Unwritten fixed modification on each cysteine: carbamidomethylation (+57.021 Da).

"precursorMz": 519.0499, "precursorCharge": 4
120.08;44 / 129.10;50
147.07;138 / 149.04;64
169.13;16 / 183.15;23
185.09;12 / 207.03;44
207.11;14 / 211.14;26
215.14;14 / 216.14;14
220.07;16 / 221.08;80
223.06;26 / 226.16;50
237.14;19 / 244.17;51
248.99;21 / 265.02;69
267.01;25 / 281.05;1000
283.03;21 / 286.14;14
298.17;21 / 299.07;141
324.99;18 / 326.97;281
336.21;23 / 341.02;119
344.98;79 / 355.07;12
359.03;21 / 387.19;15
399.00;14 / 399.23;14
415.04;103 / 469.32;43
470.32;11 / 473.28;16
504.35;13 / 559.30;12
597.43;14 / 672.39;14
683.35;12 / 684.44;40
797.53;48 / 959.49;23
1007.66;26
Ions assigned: y2 +PK (244.17) | y4 +PK (469.32) | y6 +SK (684.44) | y7 +I (797.53) | y9 +PI (1007.66) | b6 (672.39) | y1-H2O (129.10) | y2-H2O (226.16) | imm(F) (120.08)
Candidates:
1. IKELTSFCSPIISKPKPK [probable, 90%]
Error: +0.1 ppm; Matched intensity: 12%; Bonds covered: 6 of 17; Protein: Heat shock 70 kDa protein 4 (HSPA4, G1SV05); Position in protein: 769-786; Species: Oryctolagus cuniculus; Order not fixed by the main ion series: I1-S6, F7-S9, P10-I11, S13-K14, P15-K16, P17-K18

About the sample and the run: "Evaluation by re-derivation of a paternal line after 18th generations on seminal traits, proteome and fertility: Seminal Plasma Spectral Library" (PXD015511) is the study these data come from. The sample derives from Oryctolagus cuniculus. Conditions of this sample: strain: paternal line R; material: seminal plasma; extract: 1D SDS-PAGE gel slices, in-gel trypsin digest. Digestion protease: trypsin. The measurements were made on TripleTOF 5600.